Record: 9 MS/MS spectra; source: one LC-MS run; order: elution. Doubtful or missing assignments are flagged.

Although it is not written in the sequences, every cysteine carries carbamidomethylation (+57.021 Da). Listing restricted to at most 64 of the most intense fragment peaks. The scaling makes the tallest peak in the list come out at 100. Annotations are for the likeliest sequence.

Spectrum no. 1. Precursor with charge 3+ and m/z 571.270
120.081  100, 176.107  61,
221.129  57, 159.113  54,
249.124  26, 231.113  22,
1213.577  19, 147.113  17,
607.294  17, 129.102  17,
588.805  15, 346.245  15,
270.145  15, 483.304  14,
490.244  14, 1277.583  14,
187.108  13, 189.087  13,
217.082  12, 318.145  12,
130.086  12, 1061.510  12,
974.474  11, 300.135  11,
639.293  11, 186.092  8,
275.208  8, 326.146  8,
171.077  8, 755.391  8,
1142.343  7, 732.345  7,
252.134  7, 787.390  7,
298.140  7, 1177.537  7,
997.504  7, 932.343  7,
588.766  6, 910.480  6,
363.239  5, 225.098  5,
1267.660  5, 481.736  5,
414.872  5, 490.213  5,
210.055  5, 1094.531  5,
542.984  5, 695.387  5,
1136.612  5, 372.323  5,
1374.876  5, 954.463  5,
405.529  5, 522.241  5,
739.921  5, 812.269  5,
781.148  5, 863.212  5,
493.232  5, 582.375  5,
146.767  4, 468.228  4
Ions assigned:
y1 +K 147.113
y2 +K 275.208
y3 +A 346.245
y4 +H 483.304
y8 974.474
y9 +S 1061.510
y10++ +D 588.766
y11 +T 1277.583
y11++ 639.293
y13++ +SV 732.345
b2 +FT 249.124
y1-H2O 129.102
y1-NH3 130.086
y6-CH4SO 695.387
y8-CH4SO 910.480
y9-CH4SO 997.504
y11-CH4SO 1213.577
y11-CH4SO++ 607.294
b2-H2O 231.113
b3-H2O 318.145
a2 221.129
int(SV-CO) 159.113
int(TS-H2O) 171.077
int(SV) 187.108
int(TS) 189.087
int(TD) 217.082
immonium F 120.081
Assignment: FTSVTDSSQM[+15.9949]EHAKK (confidence 0.99)
Intensity explained: 64% | Measured neutral mass: 1710.788 Da

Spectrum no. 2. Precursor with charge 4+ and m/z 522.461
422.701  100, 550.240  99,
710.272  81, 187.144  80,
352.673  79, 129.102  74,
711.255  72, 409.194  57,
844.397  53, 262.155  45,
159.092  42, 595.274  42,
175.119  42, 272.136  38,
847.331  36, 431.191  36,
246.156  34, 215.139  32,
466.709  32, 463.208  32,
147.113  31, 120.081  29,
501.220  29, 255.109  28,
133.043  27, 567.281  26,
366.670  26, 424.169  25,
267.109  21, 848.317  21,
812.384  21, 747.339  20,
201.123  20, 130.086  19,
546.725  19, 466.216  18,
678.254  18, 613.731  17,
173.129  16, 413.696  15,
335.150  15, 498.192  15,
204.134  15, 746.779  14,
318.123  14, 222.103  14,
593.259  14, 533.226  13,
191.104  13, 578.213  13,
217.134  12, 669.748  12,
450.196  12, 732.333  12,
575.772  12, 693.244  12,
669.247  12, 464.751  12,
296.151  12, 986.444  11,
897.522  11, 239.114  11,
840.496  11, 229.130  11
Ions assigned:
y1 +R 175.119
y2 +C 335.150
y5 +CSQ[+0.9840] 711.255
y6 +H 848.317
y7++ +F 498.192
y8++ +C 578.213
y9++ +A 613.731
y10++ +E 678.254
y11++ +H 746.779
b2 +DR 272.136
b3 +H 409.194
b4 +W 595.274
b5 +H 732.333
b5++ 366.670
b6++ +E 431.191
b7++ +A 466.709
b8++ +C 546.725
y2-NH3 318.123
y4-H2O++ 267.109
y5-H2O 693.244
y10-H2O++ 669.247
b2-NH3 255.109
a4 567.281
immonium F 120.081
immonium C(cam) 133.043
immonium W 159.092
y10-H2O++ 13C 669.748
Assignment: DRHWHEACFHCSQ[+0.9840]CR (confidence 0.75); DRHWHEACFHCSQCR at M+1 (confidence 0.25)
Either deamidation, or the instrument picked a heavier isotope.
Measured neutral mass: 2085.815 Da

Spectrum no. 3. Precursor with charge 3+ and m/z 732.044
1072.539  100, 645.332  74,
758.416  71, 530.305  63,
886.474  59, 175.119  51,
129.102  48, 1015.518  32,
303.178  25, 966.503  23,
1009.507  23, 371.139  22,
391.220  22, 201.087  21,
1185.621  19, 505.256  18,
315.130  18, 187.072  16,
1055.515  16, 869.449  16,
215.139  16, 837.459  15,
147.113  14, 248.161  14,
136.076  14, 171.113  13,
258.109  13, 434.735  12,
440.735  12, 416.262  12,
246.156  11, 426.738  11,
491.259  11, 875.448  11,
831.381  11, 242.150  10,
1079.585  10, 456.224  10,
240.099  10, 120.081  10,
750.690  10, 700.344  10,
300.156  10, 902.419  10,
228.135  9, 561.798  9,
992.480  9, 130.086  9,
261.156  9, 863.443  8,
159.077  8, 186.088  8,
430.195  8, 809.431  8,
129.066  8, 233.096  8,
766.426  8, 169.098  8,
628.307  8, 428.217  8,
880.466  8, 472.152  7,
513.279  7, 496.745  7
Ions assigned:
y1 +R 175.119
y2 +Q 303.178
y3 +L 416.262
y4 +N 530.305
y5 +D 645.332
y6 +I 758.416
y7 +Q 886.474
y8 +E 1015.518
y9 +G 1072.539
y10 +L 1185.621
b7 809.431
b8 +A 880.466
b8++ 440.735
b9 +E 1009.507
b9++ 505.256
b10++ +L 561.798
y4-NH3 513.279
y5-NH3 628.307
y7-NH3 869.449
y7-H2O++ 434.735
y9-NH3 1055.515
b8-NH3 863.443
b9-NH3 992.480
b9-NH3++ 496.745
int(AD-CO) 159.077
int(VA) 171.113
int(AD) 187.072
int(AE) 201.087
int(NL) 228.135
int(EQ-H2O) 240.099
int(QI) 242.150
int(EQ) 258.109
int(VAE) 300.156
int(GEQ) 315.130
int(LGEQ) 428.217
Assignment: [+43.0058]-KKHADSVAELGEQIDNLQR (confidence 0.99)
Intensity explained: 68% | Measured neutral mass: 2193.110 Da

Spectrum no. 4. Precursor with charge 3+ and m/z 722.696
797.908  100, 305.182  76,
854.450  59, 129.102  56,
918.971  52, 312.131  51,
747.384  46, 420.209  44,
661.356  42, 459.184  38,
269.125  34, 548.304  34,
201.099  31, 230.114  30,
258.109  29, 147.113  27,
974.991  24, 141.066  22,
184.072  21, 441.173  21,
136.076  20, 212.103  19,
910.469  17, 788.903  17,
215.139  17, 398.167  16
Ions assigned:
y1 +K 147.113
y3 +GT 305.182
y4 +D 420.209
y5 +K 548.304
y11++ 661.356
y13++ +GD 747.384
y14++ +T 797.908
y15++ +I 854.450
y16++ +E 918.971
b4 459.184
y1-H2O 129.102
y14-H2O++ 788.903
b2-H2O 184.072
b3-H2O 312.131
b4-H2O 441.173
int(TQ-H2O) 212.103
int(IT) 215.139
int(TQ) 230.114
int(QE) 258.109
Assignment: [+43.0058]-GTQEITGDDRFELIKDGTK (confidence 0.99)
Intensity explained: 83% | Measured neutral mass: 2165.066 Da

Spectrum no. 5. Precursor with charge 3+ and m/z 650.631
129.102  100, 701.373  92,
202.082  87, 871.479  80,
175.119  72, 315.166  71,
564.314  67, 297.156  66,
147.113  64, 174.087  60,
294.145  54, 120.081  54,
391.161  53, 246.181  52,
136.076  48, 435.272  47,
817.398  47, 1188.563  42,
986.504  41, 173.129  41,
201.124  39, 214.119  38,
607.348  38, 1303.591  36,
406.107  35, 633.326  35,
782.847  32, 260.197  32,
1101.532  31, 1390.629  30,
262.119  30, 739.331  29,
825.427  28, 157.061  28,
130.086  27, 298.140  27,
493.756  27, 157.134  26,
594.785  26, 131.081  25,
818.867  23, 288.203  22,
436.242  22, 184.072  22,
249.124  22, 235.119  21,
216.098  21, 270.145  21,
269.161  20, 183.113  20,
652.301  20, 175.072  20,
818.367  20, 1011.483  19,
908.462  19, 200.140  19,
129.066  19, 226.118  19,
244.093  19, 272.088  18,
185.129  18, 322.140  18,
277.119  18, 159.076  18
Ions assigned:
y1 +R 175.119
y2 +L 288.203
y3 +F 435.272
y4 +Q[+0.9840] 564.314
y5 +H 701.373
y7 +GL 871.479
y7++ 436.242
y8 +D 986.504
y8++ 493.756
y9 +D 1101.532
y10 +S 1188.563
y10++ 594.785
y11 +D 1303.591
y11++ 652.301
y12 +S 1390.629
y13++ +S 739.331
y14++ +S 782.847
y15++ +A 818.367
b2 +NS 202.082
b3 +I 315.166
b2-H2O 184.072
b3-H2O 297.156
b3-NH3 298.140
a2 174.087
int(AS-CO) 131.081
int(SS-H2O) 157.061
int(IA-CO) 157.134
int(AS) 159.076
int(SI-CO) 173.129
int(SS) 175.072
int(SI-H2O) 183.113
int(IA) 185.129
int(SI) 201.124
int(Q[+0.9840]F-CO) 249.124
int(Q[+0.9840]F) 277.119
immonium F 120.081
y15++ 13C 818.867
Assignment: NSIASSSDSDDGLHQ[+0.9840]FLR (confidence 0.99)
Intensity explained: 61% | Measured neutral mass: 1948.871 Da

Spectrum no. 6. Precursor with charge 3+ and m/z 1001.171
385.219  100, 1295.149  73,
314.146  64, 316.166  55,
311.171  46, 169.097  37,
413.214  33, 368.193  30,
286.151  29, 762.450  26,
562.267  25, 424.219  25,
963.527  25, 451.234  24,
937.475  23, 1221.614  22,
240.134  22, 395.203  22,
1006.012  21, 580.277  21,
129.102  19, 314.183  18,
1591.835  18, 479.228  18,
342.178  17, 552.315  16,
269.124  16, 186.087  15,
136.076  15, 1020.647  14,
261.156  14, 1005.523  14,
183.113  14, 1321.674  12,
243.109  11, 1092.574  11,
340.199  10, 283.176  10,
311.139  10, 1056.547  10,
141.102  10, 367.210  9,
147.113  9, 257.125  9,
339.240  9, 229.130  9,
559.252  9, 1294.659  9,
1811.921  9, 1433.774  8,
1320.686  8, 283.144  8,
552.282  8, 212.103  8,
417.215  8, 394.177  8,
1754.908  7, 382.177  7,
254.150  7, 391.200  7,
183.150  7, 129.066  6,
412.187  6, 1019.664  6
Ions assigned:
y1 +K 147.113
y2 +N 261.156
y3 +Y 424.219
y4 +K 552.315
y6 +PI 762.450
y9 +GGS 963.527
y10 +E 1092.574
y11 +Q[+0.9840] 1221.614
y12 +V 1320.686
y13 +L 1433.774
y15 +GT 1591.835
y16 +Y 1754.908
y17 +G 1811.921
y19++ +PT 1005.523
y24++ 1295.149
b2 +AG 129.066
b3 +G 186.087
b4 +A 257.125
b5 +G 314.146
b6 +V 413.214
y1-H2O 129.102
b6-H2O 395.203
a4 229.130
a5 286.151
a6 385.219
int(GGAG) 243.109
int(GVP) 254.150
int(PAF) 316.166
int(PIK) 339.240
int(AFY) 382.177
int(FYT-H2O) 394.177
int(FYT) 412.187
int(PAFY) 479.228
int(PAFYT) 580.277
immonium Y 136.076
Assignment: AGGAGVPAFYTPTGYGTLVQ[+0.9840]EGGSPIKYNK (confidence 0.99)
Intensity explained: 63% | Measured neutral mass: 3000.491 Da

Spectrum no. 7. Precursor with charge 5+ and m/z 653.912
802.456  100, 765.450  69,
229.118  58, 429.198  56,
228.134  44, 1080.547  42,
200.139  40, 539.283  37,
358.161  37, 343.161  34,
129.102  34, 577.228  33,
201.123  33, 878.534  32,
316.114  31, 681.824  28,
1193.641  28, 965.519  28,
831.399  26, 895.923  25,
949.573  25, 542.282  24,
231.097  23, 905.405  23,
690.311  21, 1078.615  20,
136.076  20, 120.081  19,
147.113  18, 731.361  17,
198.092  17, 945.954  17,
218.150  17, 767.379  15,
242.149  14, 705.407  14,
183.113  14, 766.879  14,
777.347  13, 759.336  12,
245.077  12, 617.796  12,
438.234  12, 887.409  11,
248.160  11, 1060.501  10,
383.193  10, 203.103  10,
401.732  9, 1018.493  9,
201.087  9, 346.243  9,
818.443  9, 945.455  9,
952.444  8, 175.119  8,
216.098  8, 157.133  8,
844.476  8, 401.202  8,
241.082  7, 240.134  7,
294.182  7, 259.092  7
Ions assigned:
y1 +K 147.113
y2 +A 218.150
y3 +K 346.243
y10++ 617.796
y11++ +Q 681.824
y12++ +V 731.361
y13++ +A 766.879
y14++ +E 831.399
y15++ +E 895.923
y16++ +V 945.455
y18++ +TE 1060.501
b5 577.228
b6 +L 690.311
b7 +S 777.347
b8 +Q 905.405
b9 +L 1018.493
b17++ 952.444
y1-H2O 129.102
y2-H2O 200.139
y2-NH3 201.123
b7-H2O 759.336
int(EVE) 358.161
int(VEEA) 429.198
y13++ 13C 767.379
y16++ 13C 945.954
Assignment: KM[+15.9949]DADLSQLQTEVEEAVQECRNAEEKAK (confidence 0.99)
Intensity explained: 38% | Measured neutral mass: 3264.524 Da

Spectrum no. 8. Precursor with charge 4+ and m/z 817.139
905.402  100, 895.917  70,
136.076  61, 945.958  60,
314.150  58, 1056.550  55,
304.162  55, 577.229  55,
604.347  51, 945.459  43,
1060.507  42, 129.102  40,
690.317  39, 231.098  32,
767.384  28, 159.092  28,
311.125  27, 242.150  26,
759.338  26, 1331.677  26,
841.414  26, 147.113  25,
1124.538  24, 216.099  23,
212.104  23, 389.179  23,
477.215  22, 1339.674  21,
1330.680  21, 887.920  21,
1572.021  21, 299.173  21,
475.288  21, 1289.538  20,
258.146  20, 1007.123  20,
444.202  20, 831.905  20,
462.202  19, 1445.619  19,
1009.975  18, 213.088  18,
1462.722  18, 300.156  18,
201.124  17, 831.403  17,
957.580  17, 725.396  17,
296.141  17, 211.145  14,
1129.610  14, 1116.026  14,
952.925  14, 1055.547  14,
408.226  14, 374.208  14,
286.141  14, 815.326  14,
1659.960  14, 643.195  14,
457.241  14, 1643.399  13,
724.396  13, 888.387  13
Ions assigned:
y1 +K 147.113
y4 +EKA 475.288
y14++ 831.403
y15++ +E 895.917
y16++ +V 945.459
y17++ +E 1009.975
y18++ +T 1060.507
y19++ +Q 1124.538
b4 462.202
b5 +D 577.229
b6 +L 690.317
b7++ +S 389.179
b8 +Q 905.402
y1-H2O 129.102
y2-NH3 201.124
y19-NH3++ 1116.026
b7-H2O 759.338
b8-NH3 888.387
b8-H2O++ 444.202
int(AVQ) 299.173
int(ADL) 300.156
int(SQLQ) 457.241
y14++ 13C 831.905
y16++ 13C 945.958
Assignment: KM[+15.9949]DADLSQLQTEVEEAVQECRNAEEKAK (confidence 0.90)
Intensity explained: 44% | Measured neutral mass: 3264.527 Da

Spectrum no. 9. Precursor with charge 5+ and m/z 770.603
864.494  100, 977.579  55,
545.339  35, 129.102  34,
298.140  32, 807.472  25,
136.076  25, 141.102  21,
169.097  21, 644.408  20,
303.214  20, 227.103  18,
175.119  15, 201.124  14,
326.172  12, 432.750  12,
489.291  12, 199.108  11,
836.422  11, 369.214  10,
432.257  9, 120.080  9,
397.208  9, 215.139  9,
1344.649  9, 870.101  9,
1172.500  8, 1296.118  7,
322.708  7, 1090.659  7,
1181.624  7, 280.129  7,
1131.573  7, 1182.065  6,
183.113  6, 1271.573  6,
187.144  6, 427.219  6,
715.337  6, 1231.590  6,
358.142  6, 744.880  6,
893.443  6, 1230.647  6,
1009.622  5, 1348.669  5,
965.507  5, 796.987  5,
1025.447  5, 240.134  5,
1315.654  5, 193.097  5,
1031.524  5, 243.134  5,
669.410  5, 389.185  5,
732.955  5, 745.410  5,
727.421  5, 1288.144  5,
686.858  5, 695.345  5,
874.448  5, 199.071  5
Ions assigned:
y1 +R 175.119
y2 +K 303.214
y3 +E 432.257
y4 +L 545.339
y5 +V 644.408
y5++ 322.708
y6 +Y 807.472
y7 +G 864.494
y7++ 432.750
y8 +L 977.579
y8++ 489.291
y9 +I 1090.659
y20++ 1131.573
y22++ +VV 1230.647
b2 +AP 169.097
b3 +E 298.140
b4 +V 397.208
b13++ 695.345
b14++ +V 744.880
b25++ 1315.654
y18-NH3++ 965.507
b3-H2O 280.129
a2 141.102
a4 369.214
int(VT-H2O) 183.113
int(PE-CO) 199.108
int(VT) 201.124
int(EI-CO) 215.139
int(PE) 227.103
int(EI) 243.134
int(PEV) 326.172
int(PEVT) 427.219
immonium Y 136.076
Assignment: APEVTTVTKDSM[+15.9949]IVVWERPASDGGSEILGYVLEKR (confidence 0.90)
Intensity explained: 72% | Measured neutral mass: 3847.979 Da

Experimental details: organism=Homo sapiens. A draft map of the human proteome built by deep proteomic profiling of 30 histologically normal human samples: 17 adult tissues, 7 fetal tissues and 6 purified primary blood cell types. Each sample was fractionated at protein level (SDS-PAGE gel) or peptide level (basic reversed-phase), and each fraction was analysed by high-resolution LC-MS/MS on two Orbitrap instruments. Sample conditions: clinical group: histologically normal; time: fetal; material: heart; extract: basic reversed-phase peptide fractionation; method: basic reversed-phase fractionation, LTQ Orbitrap Elite; fraction: 22. Proteolysis was carried out with trypsin. How were the ions fragmented? By HCD.